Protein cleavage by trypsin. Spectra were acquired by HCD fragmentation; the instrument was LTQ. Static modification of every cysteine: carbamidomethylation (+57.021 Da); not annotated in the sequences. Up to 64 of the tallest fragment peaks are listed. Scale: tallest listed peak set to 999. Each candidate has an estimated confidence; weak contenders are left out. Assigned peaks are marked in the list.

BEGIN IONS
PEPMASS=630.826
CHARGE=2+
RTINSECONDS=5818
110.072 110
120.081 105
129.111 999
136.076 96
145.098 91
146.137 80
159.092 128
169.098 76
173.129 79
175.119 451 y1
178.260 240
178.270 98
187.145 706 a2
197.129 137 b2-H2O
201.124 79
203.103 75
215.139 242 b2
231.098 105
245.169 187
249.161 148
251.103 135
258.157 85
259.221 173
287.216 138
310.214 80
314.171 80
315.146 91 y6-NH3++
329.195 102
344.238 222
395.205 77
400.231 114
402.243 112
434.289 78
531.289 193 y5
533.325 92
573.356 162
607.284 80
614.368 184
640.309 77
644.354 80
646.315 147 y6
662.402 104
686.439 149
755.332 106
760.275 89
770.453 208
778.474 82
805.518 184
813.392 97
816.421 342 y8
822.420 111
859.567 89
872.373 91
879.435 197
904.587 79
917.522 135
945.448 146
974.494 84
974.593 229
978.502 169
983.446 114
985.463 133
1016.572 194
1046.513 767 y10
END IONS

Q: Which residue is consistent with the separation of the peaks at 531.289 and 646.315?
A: Gap: 115.026 | Match: aspartate (D) | Residue mass: 115.027

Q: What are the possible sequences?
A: TITEGLDGLGER
Confidence: high, 99%